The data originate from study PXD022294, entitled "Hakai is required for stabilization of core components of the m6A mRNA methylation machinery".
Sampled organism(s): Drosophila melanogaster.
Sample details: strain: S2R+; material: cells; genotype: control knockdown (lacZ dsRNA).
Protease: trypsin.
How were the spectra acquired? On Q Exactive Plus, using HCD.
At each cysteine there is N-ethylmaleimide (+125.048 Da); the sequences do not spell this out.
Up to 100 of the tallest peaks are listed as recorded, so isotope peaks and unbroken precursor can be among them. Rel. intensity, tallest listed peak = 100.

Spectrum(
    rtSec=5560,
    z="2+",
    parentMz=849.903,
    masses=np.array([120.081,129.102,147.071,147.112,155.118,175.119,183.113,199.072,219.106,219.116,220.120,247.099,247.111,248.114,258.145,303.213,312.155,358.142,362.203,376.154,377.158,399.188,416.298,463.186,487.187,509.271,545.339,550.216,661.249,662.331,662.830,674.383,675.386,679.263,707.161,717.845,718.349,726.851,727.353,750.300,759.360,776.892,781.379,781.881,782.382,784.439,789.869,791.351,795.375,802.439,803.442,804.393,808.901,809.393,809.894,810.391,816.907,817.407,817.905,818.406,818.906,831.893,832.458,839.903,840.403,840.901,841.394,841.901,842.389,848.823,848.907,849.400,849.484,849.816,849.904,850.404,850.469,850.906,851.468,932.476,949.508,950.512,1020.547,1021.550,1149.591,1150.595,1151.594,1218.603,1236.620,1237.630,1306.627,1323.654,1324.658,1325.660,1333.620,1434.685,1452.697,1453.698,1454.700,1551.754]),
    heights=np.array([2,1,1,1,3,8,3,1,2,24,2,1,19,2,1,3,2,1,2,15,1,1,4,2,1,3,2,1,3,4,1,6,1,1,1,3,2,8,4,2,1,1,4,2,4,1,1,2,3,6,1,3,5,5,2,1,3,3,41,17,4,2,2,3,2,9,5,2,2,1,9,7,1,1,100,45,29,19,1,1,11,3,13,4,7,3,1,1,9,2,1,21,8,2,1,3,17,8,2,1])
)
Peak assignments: parent^2 849.904; parent^2 M+1 850.404; parent-64^2 817.905; a2 219.116; y11 1323.654; parent^2 M+2 850.906; b2 247.111; parent-64^2 M+1 818.406; y12 1452.697; b3 376.154; y8 1020.547; y7 949.508; y10 1236.620; parent-18^2 840.901; y12^2 726.851; y11 M+1 1324.658; y12 M+1 1453.698; y1 175.119; y9 1149.591; y6 802.439; y5 674.383; parent-64^2 M+2 818.906; y11^2 662.331; y3 416.298; y12^2 M+1 727.353; y8 M+1 1021.550; y12-18 1434.685; y9 M+1 1150.595; y2 303.213; b2-64 183.113; b6-18 661.249; y12-18^2 717.845; y7 M+1 950.512; y10 M+1 1237.630; y11 M+2 1325.660; y12 M+2 1454.700; b4 463.186; y4 545.339; y12-18^2 M+1 718.349; immonium F 120.081; a2 M+1 220.120; b3-64 312.155; b7 750.300; b2 M+1 248.114; y9 M+2 1151.594; b6 679.263; b3 M+1 377.158; y11-17 1306.627; y13 1551.754; y6 M+1 803.442; y10-18 1218.603; y11^2 M+1 662.830; b3-18 358.142; y6-18 784.439; b4-64 399.188; y7-17 932.476; y5 M+1 675.386; b5 550.216
Peptide candidates:
1) M(ox)VESSEAFQEELKR	99%
PTMs: oxidation on M1
Molecular formula: C71H115N19O27S
Cleavages seen: 13 of 13
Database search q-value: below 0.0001
From protein: Brahma-associated protein 111kD (Bap111, Q9BIW6)
Position in protein: 284-297
Residues whose order the peaks leave open: none